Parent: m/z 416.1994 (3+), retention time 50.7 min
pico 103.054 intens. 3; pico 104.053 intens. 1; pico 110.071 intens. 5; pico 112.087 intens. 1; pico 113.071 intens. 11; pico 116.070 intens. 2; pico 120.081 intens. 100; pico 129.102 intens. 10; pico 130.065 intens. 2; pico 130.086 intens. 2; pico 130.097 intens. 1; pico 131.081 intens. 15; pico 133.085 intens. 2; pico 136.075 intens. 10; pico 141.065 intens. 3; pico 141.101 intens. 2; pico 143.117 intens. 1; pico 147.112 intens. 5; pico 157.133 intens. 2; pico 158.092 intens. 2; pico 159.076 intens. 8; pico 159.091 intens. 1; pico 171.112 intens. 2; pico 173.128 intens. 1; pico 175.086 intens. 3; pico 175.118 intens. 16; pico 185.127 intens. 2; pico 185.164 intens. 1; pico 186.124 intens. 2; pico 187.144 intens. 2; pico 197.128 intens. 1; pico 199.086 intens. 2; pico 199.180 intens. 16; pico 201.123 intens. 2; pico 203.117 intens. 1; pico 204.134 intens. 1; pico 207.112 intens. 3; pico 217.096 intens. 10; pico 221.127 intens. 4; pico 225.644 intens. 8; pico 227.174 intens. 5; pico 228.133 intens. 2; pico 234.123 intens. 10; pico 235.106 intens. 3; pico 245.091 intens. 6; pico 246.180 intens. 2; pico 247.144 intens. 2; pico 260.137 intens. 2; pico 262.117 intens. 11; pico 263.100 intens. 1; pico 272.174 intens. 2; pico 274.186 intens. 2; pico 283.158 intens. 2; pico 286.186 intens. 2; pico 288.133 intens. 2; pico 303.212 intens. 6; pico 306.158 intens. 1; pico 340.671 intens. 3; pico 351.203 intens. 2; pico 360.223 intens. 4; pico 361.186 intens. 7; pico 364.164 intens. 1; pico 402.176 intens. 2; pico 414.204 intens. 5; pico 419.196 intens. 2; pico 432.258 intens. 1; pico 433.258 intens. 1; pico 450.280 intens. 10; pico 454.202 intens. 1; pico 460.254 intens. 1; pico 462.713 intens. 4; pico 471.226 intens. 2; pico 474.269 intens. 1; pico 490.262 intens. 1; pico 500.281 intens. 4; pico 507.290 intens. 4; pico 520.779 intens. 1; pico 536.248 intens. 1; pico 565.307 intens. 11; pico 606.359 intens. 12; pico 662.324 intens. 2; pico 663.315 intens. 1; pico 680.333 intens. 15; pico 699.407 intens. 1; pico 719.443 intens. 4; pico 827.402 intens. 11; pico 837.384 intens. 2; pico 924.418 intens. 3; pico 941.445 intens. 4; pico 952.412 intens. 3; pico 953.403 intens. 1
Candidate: GTFNFDDFKR
Conf.: confident, 99%
Runners-up: none
Calculated monoisotopic mass: 1245.5778 Da
Bonds covered: 8 of 9
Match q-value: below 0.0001
Protein: Elongation factor 1-gamma (eEF1gamma, Q9NJH0)
Residues: 282-291
Organism: Drosophila melanogaster
Fragment ions: 112.087 imm(R-NH3) | 120.081 imm(F) | 131.081 a2 | 141.065 b2-H2O | 158.092 y1-NH3 | 159.076 b2 | 175.118 y1 | 225.644 y3^2+ | 234.123 int(FN-CO) | 235.106 int(FD-CO) | 262.117 int(FN) | 263.100 int(FD) | 283.158 y4^2+ | 286.186 y2-NH3 | 288.133 b3-H2O | 303.212 y2 | 340.671 y5^2+ | 402.176 b4-H2O | 414.204 y6^2+ | 433.258 y3-NH3 | 450.280 y3 | 462.713 y7-NH3^2+ | 471.226 y7^2+ | 536.248 y8-NH3^2+ | 565.307 y4 | 662.324 y5-H2O | 680.333 y5 | 827.402 y6 | 924.418 y7-NH3 | 941.445 y7

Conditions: Sampled organism(s): Drosophila melanogaster. The protein sample was treated with trypsin for digestion. Mass spectrometer: Q Exactive. Fragmentation method: HCD.